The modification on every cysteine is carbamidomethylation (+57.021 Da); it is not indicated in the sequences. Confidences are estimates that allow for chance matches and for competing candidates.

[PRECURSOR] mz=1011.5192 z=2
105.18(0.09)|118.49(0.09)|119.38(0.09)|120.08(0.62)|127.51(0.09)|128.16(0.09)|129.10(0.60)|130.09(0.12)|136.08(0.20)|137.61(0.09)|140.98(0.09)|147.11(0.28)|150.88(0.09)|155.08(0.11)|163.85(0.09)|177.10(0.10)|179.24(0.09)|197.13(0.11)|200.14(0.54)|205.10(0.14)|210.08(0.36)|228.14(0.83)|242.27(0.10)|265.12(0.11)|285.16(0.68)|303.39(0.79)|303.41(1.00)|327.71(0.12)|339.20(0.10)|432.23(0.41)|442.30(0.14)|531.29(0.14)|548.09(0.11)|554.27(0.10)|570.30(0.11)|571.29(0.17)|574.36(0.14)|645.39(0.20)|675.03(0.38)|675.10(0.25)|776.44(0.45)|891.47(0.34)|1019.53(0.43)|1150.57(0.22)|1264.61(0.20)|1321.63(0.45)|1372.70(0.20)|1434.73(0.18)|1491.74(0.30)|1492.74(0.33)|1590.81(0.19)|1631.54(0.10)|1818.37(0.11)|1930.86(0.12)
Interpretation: NIGFVGLGNMGAN(+0.98)MASNLIK (99%)
Modified residues: deamidation on N13
Theoretical neutral mass: 2021.0074 Da
Intensity explained: 60%
Bond coverage: 14 of 19
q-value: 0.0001
Annotation: 120.08 -> F immonium, 129.10 -> y(1)-H2O, 130.09 -> y(1)-NH3, 147.11 -> y(1), 177.10 -> int(GF-CO), 200.14 -> a(2), 205.10 -> int(GF), 228.14 -> b(2), 285.16 -> b(3), 432.23 -> b(4), 531.29 -> b(5), 570.30 -> b(6)-H2O, 571.29 -> b(6)-NH3, 574.36 -> y(5), 645.39 -> y(6), 776.44 -> y(7), 891.47 -> y(8), 1019.53 -> y(10), 1150.57 -> y(11), 1264.61 -> y(12), 1321.63 -> y(13), 1434.73 -> y(14), 1491.74 -> y(15), 1492.74 -> y(15) isotope, 1590.81 -> y(16)

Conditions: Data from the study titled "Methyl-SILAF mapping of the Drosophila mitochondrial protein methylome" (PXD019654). The sample was obtained from Drosophila melanogaster. Peptides were produced with trypsin as the protease. Peptides were fragmented with HCD.